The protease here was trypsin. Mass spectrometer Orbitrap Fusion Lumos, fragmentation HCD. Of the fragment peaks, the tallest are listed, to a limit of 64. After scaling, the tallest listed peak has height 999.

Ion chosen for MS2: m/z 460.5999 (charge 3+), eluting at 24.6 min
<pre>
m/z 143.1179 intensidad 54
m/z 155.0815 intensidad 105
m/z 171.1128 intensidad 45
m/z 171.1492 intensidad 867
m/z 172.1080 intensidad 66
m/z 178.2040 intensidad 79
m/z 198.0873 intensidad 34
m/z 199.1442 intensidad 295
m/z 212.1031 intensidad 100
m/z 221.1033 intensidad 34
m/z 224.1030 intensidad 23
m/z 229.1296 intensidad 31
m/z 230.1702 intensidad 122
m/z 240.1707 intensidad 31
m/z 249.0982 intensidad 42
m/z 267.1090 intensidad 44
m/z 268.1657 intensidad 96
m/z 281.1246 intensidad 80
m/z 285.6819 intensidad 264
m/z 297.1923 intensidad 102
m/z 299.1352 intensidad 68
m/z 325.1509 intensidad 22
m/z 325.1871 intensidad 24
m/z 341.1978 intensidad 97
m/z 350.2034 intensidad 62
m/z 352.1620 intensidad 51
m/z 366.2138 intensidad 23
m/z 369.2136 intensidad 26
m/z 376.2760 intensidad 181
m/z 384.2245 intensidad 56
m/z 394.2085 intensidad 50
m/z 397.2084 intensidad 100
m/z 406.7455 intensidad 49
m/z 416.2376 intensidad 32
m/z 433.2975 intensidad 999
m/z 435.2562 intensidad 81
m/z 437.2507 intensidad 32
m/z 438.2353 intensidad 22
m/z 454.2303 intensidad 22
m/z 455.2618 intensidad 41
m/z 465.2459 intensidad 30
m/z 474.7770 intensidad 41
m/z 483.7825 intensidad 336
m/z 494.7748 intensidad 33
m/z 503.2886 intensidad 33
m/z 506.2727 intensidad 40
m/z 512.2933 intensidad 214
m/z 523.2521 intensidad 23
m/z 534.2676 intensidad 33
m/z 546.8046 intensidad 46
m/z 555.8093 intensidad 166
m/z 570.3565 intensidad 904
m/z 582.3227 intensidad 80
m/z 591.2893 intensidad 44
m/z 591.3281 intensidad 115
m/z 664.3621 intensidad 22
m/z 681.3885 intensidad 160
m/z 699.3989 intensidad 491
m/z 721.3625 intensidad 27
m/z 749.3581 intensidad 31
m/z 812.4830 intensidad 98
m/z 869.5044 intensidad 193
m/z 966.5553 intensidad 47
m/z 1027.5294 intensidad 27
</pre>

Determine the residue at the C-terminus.
Lysine (K).

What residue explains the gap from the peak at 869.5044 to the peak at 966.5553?
The residue mass of proline (P) is 97.0528, which matches the gap of 97.0509.

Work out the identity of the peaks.
376.2760 y1 +K(+229.16) | 433.2975 y2 +G | 570.3565 y3 +H | 285.6819 y3^2 | 699.3989 y4 +E | 350.2034 y4^2 | 812.4830 y5 +L | 406.7455 y5^2 | 869.5044 y6 +G | 435.2562 y6^2 | 966.5553 y7 +P | 483.7825 y7^2 | 512.2933 y8^2 +G | 555.8093 y9^2 +S | 591.3281 y10^2 +A | 199.1442 b2 +VV | 681.3885 b8 | 341.1978 y4-H2O^2 | 474.7770 y7-H2O^2 | 503.2886 y8-H2O^2 | 546.8046 y9-H2O^2 | 582.3227 y10-H2O^2 | 465.2459 b10-H2O^2 | 171.1492 a2 | 143.1179 internal VA-CO | 155.0815 internal GP | 171.1128 internal VA | 212.1031 internal GPG | 249.0982 internal EH-H2O | 267.1090 internal EH | 268.1657 internal PGL | 299.1352 internal SGPG | 325.1871 internal GPGL | 397.2084 internal PGLE | 534.2676 internal PGLEH | 591.2893 internal PGLEHG | 230.1702 cleaved tag

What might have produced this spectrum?
VVASGPGLEHGK(+229.16)
Confidence: very high, 99%
Competing matches: none